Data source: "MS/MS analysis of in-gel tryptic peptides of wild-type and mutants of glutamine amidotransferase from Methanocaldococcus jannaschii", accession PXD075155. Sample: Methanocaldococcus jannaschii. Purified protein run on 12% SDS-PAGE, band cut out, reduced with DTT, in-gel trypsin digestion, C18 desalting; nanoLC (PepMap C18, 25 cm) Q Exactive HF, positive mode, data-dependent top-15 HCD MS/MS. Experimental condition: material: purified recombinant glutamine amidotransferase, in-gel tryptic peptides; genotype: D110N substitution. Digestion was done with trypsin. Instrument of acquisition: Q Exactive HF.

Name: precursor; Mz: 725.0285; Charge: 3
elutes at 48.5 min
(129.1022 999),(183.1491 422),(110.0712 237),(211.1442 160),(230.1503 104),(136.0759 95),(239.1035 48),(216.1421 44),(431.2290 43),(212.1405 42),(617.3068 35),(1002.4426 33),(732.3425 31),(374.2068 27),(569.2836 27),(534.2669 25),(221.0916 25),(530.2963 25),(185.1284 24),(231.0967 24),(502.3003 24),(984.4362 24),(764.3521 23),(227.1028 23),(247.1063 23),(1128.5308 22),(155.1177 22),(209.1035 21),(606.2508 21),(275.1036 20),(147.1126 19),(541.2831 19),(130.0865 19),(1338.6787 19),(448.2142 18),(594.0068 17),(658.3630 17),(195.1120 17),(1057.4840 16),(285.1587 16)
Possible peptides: {"TKPIYGVQFHPEVAHTEYG": "60%", "something else": "40%"}
Measured neutral mass: 2172.064 Da
Fragment annotation:
  110.0712 immonium H
  136.0759 immonium Y
  212.1405 b2-18
  221.0916 y2-18
  230.1503 b2
  239.1035 y2
  374.2068 internal PIY
  431.2290 internal PIYG
  502.3003 internal KPIY
  530.2963 internal PIYGV
  534.2669 internal PEVAH
  606.2508 y5
  984.4362 y9-18
  1002.4426 y9